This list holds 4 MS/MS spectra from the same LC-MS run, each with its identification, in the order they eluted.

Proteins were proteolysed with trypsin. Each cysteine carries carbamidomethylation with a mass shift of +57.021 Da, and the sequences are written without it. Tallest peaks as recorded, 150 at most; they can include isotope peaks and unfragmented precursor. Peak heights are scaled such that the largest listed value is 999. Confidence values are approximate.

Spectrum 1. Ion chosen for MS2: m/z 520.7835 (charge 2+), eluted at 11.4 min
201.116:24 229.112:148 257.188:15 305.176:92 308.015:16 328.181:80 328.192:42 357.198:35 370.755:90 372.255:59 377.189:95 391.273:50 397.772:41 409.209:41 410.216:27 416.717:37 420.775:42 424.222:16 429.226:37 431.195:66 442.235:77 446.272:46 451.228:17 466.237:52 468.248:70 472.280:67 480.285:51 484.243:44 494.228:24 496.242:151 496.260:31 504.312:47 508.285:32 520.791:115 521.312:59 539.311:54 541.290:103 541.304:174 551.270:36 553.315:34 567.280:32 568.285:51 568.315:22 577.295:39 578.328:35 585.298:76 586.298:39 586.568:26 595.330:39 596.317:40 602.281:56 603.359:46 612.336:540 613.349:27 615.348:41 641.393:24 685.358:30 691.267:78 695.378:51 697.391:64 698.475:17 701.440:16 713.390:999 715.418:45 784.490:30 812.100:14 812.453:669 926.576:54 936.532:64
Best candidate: DIVTAVHSAK
Est. probability: 0.99
PTMs: none
Formula: C45H77N13O15
Mass error: -13.2 ppm
Observed mass: 1039.552 Da
Order taken from the database: D1-I2, S8-K10
Fragment ions:
y7	713.390
y8	812.453
y6	612.336
y5	541.304
b2	229.112
y3	305.176
y4	442.235
y7-H2O	695.378
b3	328.192
y6-NH3	595.330
b4	429.226
y7(2+)	357.198
y4-H2O	424.222

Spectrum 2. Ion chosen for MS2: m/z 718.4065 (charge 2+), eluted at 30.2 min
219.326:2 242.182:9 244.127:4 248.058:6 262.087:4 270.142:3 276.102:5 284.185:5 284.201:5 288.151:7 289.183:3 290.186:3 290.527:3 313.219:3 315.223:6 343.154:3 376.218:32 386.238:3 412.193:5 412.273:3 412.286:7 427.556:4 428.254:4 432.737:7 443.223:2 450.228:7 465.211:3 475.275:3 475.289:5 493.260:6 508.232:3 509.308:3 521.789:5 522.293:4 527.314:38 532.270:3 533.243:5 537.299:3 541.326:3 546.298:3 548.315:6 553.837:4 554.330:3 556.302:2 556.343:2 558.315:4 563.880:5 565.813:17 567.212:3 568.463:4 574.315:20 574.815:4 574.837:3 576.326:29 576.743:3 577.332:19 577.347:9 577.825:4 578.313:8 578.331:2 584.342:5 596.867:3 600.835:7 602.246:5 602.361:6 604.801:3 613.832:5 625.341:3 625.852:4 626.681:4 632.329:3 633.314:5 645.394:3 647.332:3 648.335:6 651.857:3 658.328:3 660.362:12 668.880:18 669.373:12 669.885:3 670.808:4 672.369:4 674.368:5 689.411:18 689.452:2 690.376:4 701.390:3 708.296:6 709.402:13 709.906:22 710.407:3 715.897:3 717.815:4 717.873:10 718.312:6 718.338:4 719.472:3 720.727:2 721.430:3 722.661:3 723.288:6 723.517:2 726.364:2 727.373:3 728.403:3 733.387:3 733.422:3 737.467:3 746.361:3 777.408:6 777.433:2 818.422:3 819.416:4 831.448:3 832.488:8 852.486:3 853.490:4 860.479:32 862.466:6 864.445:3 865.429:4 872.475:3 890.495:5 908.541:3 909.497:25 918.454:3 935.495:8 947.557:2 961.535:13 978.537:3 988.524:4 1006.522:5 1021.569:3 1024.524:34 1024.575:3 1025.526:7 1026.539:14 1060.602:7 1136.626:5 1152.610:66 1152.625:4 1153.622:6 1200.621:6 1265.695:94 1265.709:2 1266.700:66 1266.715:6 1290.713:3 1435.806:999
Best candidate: VALKDGYLTVSAAK
Est. probability: 0.99
PTMs: none
Formula: C65H110N16O20
Mass error: -6.8 ppm
Observed mass: 1434.798 Da
Order taken from the database: A12-K14
Fragment ions:
precursor	1435.806
y12	1265.695
y11	1152.610
y12 isotope	1266.700
b5	527.314
y10	1024.524
b8	860.479
y4	376.218
y6	576.326
y9	909.497
precursor-H2O(2+) isotope	709.906
b11(2+)	574.315
y6 isotope	577.332
y13(2+)	668.880
y7	689.411
b11-NH3(2+)	565.813
precursor-H2O(2+)	709.402
b9	961.535
y13-NH3(2+)	660.362
a8	832.488
b4	412.286
b10	1060.602
TVS internal	288.151
b12-H2O(2+)	600.835
y10 isotope	1025.526
y11 isotope	1153.622
y10-H2O	1006.522
y5	475.289
b10-H2O(2+)	521.789
b6	584.342
b11(2+) isotope	574.815
b10-H2O(2+) isotope	522.293
y6-H2O	558.315
TVS-H2O internal	270.142
b5-H2O	509.308
ALK internal	313.219
y8	852.486
y3	289.183
precursor-H2O(2+) 2nd isotope	710.407
a6	556.343

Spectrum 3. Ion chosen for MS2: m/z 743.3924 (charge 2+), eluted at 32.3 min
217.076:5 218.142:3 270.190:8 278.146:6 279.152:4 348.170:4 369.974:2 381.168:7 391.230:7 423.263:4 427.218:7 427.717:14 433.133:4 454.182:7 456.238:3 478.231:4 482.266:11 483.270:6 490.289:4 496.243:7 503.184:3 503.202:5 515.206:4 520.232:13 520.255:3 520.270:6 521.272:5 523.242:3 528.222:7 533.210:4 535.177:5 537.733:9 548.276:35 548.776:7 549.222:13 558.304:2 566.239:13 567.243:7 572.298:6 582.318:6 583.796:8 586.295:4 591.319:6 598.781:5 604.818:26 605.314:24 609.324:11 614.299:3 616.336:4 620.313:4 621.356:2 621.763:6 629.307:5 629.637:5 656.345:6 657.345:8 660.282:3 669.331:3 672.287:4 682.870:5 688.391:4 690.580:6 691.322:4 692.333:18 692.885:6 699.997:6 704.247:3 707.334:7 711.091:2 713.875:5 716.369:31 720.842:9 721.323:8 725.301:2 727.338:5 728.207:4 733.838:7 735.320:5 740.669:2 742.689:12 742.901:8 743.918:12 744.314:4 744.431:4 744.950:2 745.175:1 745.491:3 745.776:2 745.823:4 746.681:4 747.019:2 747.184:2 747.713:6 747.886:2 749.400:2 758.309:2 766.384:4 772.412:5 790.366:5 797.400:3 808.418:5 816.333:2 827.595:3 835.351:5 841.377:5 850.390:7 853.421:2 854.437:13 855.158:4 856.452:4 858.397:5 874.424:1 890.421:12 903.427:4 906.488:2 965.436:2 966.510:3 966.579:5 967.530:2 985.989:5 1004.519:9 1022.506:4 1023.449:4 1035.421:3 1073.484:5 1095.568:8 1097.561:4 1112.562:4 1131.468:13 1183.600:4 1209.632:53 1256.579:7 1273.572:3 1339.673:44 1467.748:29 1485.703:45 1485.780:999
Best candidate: IRPDYAHIELMK
Est. probability: 0.90
PTMs: none
Formula: C67H108N18O18S
Mass error: -7.2 ppm
Observed mass: 1484.770 Da
Order taken from the database: I1-R2, P3-D4, Y5-A6
Fragment ions:
precursor	1485.780
b11	1339.673
b9(2+)	548.276
b6	716.369
b10(2+)	604.818
b4	482.266
y8	1004.519
b2	270.190
b7(2+)	427.218
y3	391.230
b9(2+) isotope	548.776
y4	520.270
y2	278.146
b4 isotope	483.270
y5-NH3	616.336
b8	966.510
b7	853.421

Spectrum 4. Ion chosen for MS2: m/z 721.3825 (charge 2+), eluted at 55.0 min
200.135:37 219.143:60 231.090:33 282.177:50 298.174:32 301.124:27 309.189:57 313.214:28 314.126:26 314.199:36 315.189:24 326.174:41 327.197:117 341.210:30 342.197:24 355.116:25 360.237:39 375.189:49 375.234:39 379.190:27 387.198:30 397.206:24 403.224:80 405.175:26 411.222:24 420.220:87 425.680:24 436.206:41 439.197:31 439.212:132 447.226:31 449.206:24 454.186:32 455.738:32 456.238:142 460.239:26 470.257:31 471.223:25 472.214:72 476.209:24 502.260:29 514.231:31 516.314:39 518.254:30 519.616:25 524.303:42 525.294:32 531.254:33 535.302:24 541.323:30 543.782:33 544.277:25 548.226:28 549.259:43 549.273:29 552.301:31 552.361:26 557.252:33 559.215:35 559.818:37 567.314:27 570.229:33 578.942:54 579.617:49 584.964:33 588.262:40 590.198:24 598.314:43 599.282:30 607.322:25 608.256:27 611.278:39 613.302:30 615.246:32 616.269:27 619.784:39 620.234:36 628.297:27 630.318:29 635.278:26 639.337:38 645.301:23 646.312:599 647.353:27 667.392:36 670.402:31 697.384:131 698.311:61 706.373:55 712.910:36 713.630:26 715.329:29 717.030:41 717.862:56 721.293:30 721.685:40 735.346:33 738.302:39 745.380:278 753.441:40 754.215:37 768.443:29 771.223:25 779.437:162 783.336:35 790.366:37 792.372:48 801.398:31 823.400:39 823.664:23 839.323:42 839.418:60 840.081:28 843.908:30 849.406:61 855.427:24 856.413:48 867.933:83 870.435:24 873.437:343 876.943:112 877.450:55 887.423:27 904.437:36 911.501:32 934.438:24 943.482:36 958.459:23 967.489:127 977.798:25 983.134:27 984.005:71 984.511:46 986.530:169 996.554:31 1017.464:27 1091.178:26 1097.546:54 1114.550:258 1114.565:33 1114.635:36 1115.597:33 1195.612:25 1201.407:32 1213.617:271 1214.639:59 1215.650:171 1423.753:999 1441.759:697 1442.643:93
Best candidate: QVVEIQVPESWK
Est. probability: 0.99
PTMs: none
Formula: C66H104N16O20
Mass error: -7.5 ppm
Observed mass: 1440.750 Da
Order taken from the database: Q1-V2, S10-K12
Fragment ions:
precursor	1441.759
y5	646.312
y7	873.437
y6	745.380
y8	986.530
b7-NH3	779.437
b4	456.238
b4-NH3	439.212
b6	697.384
b3	327.197
y3	420.220
y10	1214.639
b3-H2O	309.189
y9-H2O	1097.546
y7-NH3	856.413
a2	200.135
y4-H2O	531.254
VEIQ internal	470.257
b5-NH3	552.301
y4	549.273
y5-H2O	628.297
VEI internal	342.197
y7-H2O	855.427